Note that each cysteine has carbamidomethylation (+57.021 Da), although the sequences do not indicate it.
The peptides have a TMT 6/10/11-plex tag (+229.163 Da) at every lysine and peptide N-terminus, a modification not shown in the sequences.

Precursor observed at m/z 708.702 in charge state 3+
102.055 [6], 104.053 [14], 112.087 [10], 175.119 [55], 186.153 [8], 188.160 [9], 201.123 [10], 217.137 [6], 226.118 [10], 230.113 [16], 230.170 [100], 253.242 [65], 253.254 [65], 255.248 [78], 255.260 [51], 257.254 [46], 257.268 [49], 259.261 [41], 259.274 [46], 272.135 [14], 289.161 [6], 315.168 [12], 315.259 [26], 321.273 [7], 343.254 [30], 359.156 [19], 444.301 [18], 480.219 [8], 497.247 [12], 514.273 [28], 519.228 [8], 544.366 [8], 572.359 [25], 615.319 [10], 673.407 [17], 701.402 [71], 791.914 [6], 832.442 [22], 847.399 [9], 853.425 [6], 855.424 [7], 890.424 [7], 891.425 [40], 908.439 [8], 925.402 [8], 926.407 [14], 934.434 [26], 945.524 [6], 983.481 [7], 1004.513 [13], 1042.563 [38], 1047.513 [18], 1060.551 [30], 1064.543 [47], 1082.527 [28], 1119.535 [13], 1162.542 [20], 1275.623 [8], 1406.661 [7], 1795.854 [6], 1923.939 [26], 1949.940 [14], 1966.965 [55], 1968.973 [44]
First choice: ITQEMIDISLNTPQNR with a sodium ion in place of a proton (+21.982 Da); the site is not settled
Confidence in the match: 90%
Measured neutral mass: 2123.084 Da
Assignments:
102.055,Imm-E
104.053,Imm-M
112.087,Imm-R-NH3
175.119,y1
230.170,intact tag
272.135,y2-NH3
289.161,y2
315.168,internal SLN
315.259,a1
343.254,b1
359.156,internal TQE
444.301,b2
497.247,y4-NH3
514.273,y4
544.366,a3
572.359,b3
615.319,y5
673.407,a4
701.402,b4
832.442,b5
891.425,y15++
945.524,b6
1042.563,y9
1082.527,b7
1162.542,y10-NH3
1275.623,y11-NH3
1406.661,y12-NH3

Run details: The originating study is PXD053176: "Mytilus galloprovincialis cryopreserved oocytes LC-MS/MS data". The sample was obtained from Mytilus galloprovincialis. Sample conditions: material: oocytes; multiplexed conditions: seawater control, DMSO 1.5 M, ethylene glycol 1.5 M, each cryoprotectant with flash freezing or monitored slow freezing; fraction: 5. Enzyme: trypsin. MS instrument: LTQ Orbitrap Elite.